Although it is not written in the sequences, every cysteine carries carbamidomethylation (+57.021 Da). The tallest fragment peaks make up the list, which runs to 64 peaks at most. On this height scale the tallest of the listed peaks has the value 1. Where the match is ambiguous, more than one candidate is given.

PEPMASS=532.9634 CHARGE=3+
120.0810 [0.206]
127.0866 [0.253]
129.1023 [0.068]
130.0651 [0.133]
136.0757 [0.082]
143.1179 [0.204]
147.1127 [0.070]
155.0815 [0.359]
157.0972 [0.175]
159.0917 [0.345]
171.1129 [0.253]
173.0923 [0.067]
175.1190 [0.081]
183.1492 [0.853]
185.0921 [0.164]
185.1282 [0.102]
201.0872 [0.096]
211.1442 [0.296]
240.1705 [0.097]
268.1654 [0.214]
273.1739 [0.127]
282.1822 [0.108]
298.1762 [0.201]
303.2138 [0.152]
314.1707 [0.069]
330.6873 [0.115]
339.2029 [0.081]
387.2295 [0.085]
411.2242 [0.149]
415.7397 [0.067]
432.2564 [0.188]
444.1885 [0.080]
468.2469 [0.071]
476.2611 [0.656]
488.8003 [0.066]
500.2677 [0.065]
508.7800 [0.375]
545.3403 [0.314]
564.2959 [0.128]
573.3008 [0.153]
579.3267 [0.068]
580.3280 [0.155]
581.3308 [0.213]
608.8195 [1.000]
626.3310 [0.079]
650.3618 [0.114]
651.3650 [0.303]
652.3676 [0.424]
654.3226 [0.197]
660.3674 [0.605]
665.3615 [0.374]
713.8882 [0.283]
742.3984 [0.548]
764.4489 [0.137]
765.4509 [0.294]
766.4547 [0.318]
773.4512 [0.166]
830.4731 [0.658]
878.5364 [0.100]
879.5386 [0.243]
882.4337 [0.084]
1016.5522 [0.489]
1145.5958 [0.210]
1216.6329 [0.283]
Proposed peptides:
- LGPIAEWGLDLERK	high, 99%
Modifications: none; Chemical formula: C73H117N19O21; Bond coverage: 13 of 13; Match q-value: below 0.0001; Taxon: Cupriavidus necator; Measured neutral mass: 1595.868 Da
What each peak is:
147.1127	y1+
303.2138	y2+
432.2564	y3+
545.3403	y4+
273.1739	y4++
660.3674	y5+
330.6873	y5++
773.4512	y6+
387.2295	y6++
830.4731	y7+
415.7397	y7++
1016.5522	y8+
508.7800	y8++
1145.5958	y9+
573.3008	y9++
1216.6329	y10+
608.8195	y10++
665.3615	y11++
713.8882	y12++
476.2611	y12+++
742.3984	y13++
171.1129	b2+
268.1654	b3+
581.3308	b6+
129.1023	y1-H2O+
500.2677	y8-NH3++
564.2959	y9-H2O++
143.1179	a2+
240.1705	a3+
127.0866	internal-GP-CO
155.0815	internal-GP
173.0923	internal-AE-CO
183.1492	internal-PI-CO
185.1282	internal-IA
201.0872	internal-AE
211.1442	internal-PI
282.1822	internal-PIA
314.1707	internal-IAE
339.2029	internal-GPIA
411.2242	internal-PIAE
444.1885	internal-AEWG
654.3226	internal-PIAEWG
159.0917	imm(W)

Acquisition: Derived from Cupriavidus necator H16. Sample conditions: strain: H16 (DSM 428); genome: GCA_000009285.2; material: whole cells; setting: chemostat steady state; medium: minimal medium, ammonium limitation (fructose carbon source); dilution rate: 0.20 per hour. Digestion: trypsin. Spectra were recorded on Q Exactive HF using HCD fragmentation.